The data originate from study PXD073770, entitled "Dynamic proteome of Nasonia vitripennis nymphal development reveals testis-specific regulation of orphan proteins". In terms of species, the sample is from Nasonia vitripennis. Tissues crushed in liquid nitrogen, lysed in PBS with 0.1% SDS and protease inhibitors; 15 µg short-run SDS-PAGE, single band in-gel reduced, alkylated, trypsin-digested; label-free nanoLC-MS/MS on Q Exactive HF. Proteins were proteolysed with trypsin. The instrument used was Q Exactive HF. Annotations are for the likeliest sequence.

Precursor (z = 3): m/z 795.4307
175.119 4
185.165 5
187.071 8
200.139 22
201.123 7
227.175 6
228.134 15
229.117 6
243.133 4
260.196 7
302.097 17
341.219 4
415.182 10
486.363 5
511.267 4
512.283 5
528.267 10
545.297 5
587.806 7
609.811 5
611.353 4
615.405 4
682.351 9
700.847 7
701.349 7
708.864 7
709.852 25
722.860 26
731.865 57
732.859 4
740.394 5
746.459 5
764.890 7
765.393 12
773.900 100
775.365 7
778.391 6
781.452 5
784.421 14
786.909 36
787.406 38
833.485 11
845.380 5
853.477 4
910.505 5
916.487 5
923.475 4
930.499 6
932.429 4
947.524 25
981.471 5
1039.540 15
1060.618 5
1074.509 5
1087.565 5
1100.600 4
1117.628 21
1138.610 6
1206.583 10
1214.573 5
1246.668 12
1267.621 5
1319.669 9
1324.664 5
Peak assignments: 260.196 (y2) | 486.363 (y4) | 615.405 (y5) | 746.459 (y6) | 833.485 (y7) | 947.524 (y8) | 1060.618 (y9) | 1117.628 (y10) | 1246.668 (y11) | 187.071 (b2) | 302.097 (b3) | 415.182 (b4) | 528.267 (b5) | 784.421 (b7) | 1039.540 (b10) | 1138.610 (b11) | 1324.664 (b13) | 930.499 (y8-NH3) | 1100.600 (y10-NH3) | 511.267 (b10-H2O++)
Top hit: DADLLKQPSAVEGINSMELLLK
Confidence in the match: 0.99
Runners-up: none in contention
Mods: none
Explained intensity: 27%
Backbone bonds with an ion: 15 of 21
Protein: histidine--tRNA ligase (100121501, A0A7M7Q843)
Position in protein: 397-418
Residues whose order the peaks leave open: D1-A2, K6-Q7, P8-A10, L21-K22